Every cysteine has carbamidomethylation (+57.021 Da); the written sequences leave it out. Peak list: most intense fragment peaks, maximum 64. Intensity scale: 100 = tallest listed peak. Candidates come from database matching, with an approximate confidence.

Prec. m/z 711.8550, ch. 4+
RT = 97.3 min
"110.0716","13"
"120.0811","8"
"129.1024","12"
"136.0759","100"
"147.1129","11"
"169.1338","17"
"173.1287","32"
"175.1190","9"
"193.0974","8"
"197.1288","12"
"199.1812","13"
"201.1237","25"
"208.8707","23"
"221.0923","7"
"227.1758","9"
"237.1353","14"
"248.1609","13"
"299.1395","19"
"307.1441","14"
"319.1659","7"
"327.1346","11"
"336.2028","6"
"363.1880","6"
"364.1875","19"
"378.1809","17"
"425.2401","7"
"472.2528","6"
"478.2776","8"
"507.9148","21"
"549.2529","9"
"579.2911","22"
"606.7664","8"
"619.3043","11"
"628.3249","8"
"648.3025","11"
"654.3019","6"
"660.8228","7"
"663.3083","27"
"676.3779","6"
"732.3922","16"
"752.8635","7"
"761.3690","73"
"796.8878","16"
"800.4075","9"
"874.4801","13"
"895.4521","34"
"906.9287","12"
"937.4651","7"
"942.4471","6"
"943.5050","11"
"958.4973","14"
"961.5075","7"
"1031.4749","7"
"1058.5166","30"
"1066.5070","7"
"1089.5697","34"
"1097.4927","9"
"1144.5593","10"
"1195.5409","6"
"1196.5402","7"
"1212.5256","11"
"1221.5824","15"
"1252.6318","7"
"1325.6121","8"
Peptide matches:
  ILNHPGQ(+0.98)ISAGYAPVLDCHTAHIACK, probability 90%
  ILN(+0.98)HPGQISAGYAPVLDCHTAHIACK, probability 10%
Positional isomers that this scan does not fully resolve.
Modified residues: deamidation on Q7 | Calculated mass: 2843.3847 Da | Error: +2.2 ppm | Bond coverage: 17 of 25 | Protein's organism: Homo sapiens | Observed mass: 2843.391 Da
Ions assigned (top candidate):
* 110.0716 = Imm-H
* 129.1024 = y(1)-H2O
* 136.0759 = Imm-Y
* 147.1129 = y(1)
* 169.1338 = int. PV-CO
* 173.1287 = int. IS-CO
* 193.0974 = int. GY-CO
* 197.1288 = int. PV
* 199.1812 = a(2)
* 201.1237 = int. IS
* 221.0923 = int. GY
* 227.1758 = b(2)
* 307.1441 = y(2)
* 378.1809 = y(3)
* 425.2401 = int. PVLD
* 472.2528 = b(9)-H2O^2+
* 478.2776 = b(4)
* 507.9148 = y(13)^3+
* 549.2529 = y(9)^2+
* 606.7664 = y(10)^2+
* 628.3249 = y(5)
* 654.3019 = y(11)-H2O^2+
* 663.3083 = y(11)^2+
* 761.3690 = y(13)^2+
* 796.8878 = y(14)^2+
* 800.4075 = y(7)
* 874.4801 = b(8)
* 906.9287 = y(16)^2+
* 937.4651 = y(8)
* 942.4471 = y(17)^2+
* 943.5050 = b(9)-H2O
* 961.5075 = b(9)
* 1089.5697 = b(11)
* 1097.4927 = y(9)
* 1212.5256 = y(10)
* 1252.6318 = b(12)
* 1325.6121 = y(11)

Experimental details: Biological source: Homo sapiens. Ions fragmented via HCD.